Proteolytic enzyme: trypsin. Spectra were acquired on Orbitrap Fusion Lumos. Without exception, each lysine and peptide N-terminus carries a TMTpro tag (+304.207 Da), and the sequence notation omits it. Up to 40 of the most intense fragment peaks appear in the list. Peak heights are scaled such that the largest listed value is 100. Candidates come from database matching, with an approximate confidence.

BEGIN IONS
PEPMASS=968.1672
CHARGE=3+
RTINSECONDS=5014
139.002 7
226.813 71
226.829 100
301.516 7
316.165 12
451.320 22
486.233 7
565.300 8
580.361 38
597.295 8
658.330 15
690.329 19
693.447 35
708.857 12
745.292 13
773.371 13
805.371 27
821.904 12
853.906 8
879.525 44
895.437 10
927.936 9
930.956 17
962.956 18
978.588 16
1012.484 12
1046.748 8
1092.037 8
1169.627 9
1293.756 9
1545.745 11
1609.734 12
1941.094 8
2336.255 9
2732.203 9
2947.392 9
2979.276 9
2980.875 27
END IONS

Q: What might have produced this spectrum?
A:
* RQQEM[+15.9949]EAADTEPFAVWLEK (secure)

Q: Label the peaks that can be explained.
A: 451.320 is y1 +K; 580.361 is y2 +E; 693.447 is y3 +L; 879.525 is y4 +W; 978.588 is y5 +V; 1293.756 is y8 +PFA; 597.295 is b7^2; 690.329 is b9^2 +AD; 1609.734 is b11 +TE; 805.371 is b11^2; 853.906 is b12^2 +P; 962.956 is b14^2 +FA; 1012.484 is b15^2 +V; 1545.745 is b11-CH4SO; 316.165 is int PFA

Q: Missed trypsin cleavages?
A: 1 missed: after R1.

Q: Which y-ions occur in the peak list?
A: y1, y2, y3, y4, y5 and y8.